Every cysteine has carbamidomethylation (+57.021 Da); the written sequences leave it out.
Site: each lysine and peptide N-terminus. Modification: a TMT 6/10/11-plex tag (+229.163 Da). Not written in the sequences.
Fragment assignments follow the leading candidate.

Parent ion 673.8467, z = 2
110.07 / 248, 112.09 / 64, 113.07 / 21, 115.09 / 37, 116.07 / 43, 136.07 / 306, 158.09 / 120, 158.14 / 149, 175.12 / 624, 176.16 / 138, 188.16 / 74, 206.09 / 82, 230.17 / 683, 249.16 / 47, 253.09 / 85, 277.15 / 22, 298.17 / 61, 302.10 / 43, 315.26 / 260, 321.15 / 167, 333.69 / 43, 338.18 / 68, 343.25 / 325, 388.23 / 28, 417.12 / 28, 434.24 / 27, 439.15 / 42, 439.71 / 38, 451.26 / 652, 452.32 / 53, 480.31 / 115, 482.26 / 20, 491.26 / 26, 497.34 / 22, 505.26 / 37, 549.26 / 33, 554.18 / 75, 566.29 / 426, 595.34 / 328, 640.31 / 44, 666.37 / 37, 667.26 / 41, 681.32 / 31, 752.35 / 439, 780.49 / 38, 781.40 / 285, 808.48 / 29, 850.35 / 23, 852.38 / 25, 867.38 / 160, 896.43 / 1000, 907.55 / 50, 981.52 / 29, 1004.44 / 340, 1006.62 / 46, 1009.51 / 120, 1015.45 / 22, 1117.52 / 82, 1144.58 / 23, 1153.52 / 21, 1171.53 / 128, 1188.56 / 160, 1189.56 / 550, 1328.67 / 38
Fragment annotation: 110.07 [imm H] | 112.09 [imm R-NH3] | 136.07 [imm Y] | 158.09 [y_1-NH3] | 175.12 [y_1] | 230.17 [intact tag] | 249.16 [int. LY-CO] | 253.09 [int. HD] | 277.15 [int. LY] | 302.10 [int. DAD] | 315.26 [a_1] | 321.15 [y_2-NH3] | 333.69 [b_4++] | 338.18 [y_2] | 343.25 [b_1] | 417.12 [int. DADD] | 434.24 [y_3-NH3] | 439.15 [int. HDAD] | 439.71 [b_6-H2O++] | 451.26 [y_3] | 452.32 [a_2] | 480.31 [b_2] | 505.26 [b_7++] | 549.26 [y_4-NH3] | 566.29 [y_4] | 595.34 [b_3] | 666.37 [b_4] | 681.32 [y_5] | 752.35 [y_6] | 781.40 [b_5] | 850.35 [y_7-NH3] | 867.38 [y_7] | 896.43 [b_6] | 981.52 [a_7] | 1004.44 [y_8] | 1009.51 [b_7]
Possible sequences: {"LHDADDLYR": "confident"}
Modifications: only the fixed ones | Chemical formula: C56[13C]4H92N15[15N]O19 | Theoretical neutral mass: 1345.6829 Da | Explained intensity: 78% | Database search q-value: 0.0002 | Source protein: Spectrin beta chain (NEMVEDRAFT_v1g165235, A7S1C0) | Location: 1887-1895 | Taxon: Nematostella vectensis | Residues the ladder does not order: none

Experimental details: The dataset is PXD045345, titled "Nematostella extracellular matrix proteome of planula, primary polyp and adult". Taxon: Nematostella vectensis. Sample conditions: material: decellularized mesoglea (extracellular matrix). The proteins had been digested by trypsin. The measurements were made on Q Exactive.